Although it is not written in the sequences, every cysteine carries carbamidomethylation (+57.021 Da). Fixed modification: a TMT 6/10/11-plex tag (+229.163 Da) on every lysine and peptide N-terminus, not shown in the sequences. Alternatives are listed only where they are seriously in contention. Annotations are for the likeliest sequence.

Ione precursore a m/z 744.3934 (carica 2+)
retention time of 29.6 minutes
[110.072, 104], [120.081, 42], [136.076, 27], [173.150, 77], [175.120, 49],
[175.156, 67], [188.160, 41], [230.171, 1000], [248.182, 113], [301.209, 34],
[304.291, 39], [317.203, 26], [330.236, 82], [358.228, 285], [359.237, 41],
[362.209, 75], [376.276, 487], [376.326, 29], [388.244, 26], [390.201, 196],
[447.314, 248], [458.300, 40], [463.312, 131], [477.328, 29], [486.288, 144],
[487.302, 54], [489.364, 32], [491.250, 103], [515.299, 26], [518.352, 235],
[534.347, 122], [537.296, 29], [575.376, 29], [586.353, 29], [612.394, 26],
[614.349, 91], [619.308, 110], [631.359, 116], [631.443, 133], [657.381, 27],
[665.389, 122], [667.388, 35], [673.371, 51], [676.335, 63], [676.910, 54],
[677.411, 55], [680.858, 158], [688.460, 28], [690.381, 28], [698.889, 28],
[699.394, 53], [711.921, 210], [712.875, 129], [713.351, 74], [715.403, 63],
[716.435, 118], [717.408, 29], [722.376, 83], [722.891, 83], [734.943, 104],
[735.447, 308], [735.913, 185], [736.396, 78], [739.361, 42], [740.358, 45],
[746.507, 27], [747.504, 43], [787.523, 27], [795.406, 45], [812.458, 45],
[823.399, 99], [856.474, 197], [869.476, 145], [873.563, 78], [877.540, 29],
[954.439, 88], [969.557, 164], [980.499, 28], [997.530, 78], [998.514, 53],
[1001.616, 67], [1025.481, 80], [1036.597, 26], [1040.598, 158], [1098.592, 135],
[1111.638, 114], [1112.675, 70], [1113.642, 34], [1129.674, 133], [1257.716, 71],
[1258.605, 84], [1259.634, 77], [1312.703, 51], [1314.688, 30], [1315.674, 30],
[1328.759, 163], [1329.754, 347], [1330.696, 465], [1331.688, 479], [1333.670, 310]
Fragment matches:
- y1+ +K, 376.276
- y2+ +S, 463.312
- y3+ +A, 534.347
- y4+ +M, 665.389
- y5+ +F, 812.458
- y6+ +G, 869.476
- y7+ +Q, 997.530
- y8+ +T, 1098.592
- b1+ +C, 390.201
- b2+ +T, 491.250
- b3+ +Q, 619.308
- b4+ +G, 676.335
- b5+ +F, 823.399
- b6+ +M, 954.439
- b7+ +A, 1025.481
- y7-NH3+, 980.499
- a1+, 362.209
- a5+, 795.406
- Imm-F, 120.081
- intact tag, 230.171
Possible sequences: {"CTQGFMASK": 0.99}
Cleavages seen: 8 of 8; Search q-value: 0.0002; Taxon: Rattus norvegicus; Neutral mass: 1486.772 Da

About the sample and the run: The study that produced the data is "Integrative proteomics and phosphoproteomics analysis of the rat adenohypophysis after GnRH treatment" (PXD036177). organism=Rattus norvegicus. Conditions of this sample: material: adenohypophysis; multiplexed conditions: negative control and GnRH (gonadorelin) treated. Protease: trypsin. Instrument: Q Exactive HF (fragmentation by HCD).